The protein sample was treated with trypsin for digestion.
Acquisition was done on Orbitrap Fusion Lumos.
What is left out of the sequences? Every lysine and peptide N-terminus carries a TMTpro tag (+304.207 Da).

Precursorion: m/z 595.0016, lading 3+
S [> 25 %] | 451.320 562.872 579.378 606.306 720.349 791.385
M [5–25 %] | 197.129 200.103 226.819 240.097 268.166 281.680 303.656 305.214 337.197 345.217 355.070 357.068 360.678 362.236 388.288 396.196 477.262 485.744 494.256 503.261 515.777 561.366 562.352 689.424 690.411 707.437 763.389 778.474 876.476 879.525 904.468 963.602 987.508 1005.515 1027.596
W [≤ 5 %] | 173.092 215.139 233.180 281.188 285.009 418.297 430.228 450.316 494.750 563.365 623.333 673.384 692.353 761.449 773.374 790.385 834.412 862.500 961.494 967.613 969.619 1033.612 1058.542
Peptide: GDENALTAQQK
P(correct): 0.99
Formula: C63[13C]14H129N17[15N]4O26
Calculated mass: 1781.9769 Da
Precursor mass error: +3.4 ppm
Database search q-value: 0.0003
Fragment matches: 173.092 int(TA) | 197.129 int(LT-18) | 200.103 int(AQ) | 215.139 int(LT) | 281.680 y2-17^2 | 305.214 tag ion | 362.236 b1 | 451.320 y1 | 477.262 b2 | 561.366 y2-18 | 562.352 y2-17 | 579.378 y2 | 606.306 b3 | 689.424 y3-18 | 690.411 y3-17 | 692.353 a4 | 707.437 y3 | 720.349 b4 | 761.449 y4-17 | 763.389 a5 | 773.374 b5-18 | 778.474 y4 | 791.385 b5 | 862.500 y5-17 | 876.476 a6 | 879.525 y5 | 904.468 b6 | 987.508 b7-18 | 1005.515 b7 | 1058.542 b8-18